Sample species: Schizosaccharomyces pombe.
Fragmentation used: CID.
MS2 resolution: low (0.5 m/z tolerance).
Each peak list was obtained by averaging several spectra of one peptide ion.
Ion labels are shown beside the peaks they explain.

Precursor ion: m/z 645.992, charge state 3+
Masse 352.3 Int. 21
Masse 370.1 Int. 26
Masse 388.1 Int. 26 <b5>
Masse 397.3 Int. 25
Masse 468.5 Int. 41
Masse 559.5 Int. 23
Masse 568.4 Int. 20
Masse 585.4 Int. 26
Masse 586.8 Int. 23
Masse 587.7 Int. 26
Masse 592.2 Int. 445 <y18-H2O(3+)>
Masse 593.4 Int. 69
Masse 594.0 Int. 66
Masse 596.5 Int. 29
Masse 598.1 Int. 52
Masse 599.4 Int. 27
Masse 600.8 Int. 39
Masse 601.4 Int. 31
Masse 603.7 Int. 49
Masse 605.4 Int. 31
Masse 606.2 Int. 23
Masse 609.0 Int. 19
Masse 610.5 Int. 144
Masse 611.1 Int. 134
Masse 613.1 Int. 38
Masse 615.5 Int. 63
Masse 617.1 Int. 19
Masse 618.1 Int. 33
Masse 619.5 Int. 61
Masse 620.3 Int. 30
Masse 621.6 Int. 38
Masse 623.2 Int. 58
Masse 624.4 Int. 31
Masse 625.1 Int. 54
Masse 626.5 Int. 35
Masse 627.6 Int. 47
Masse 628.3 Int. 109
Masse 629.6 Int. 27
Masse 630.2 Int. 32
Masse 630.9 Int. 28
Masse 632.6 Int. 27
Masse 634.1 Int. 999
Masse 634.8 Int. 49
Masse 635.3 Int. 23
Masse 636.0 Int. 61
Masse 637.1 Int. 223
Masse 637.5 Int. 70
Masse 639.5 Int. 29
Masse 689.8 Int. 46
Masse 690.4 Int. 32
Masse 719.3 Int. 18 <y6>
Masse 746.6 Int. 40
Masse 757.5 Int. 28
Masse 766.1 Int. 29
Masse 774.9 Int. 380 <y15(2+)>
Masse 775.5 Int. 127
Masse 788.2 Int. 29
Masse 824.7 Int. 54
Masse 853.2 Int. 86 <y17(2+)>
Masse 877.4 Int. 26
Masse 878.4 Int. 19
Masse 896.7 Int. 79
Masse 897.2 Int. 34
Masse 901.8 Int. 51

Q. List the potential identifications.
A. GSSGVGLTAAVTTDKETGER
How sure: firm, 99%

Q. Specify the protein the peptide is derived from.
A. DNA replication licensing factor mcm3 (mcm3, P30666), residues 383 to 402.

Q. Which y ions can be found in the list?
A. y6, y15 and y17.

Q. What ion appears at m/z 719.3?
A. That's y6 at m/z 719.3, in other words the last 6 residues (KETGER), charge 1+.

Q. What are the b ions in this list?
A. b5.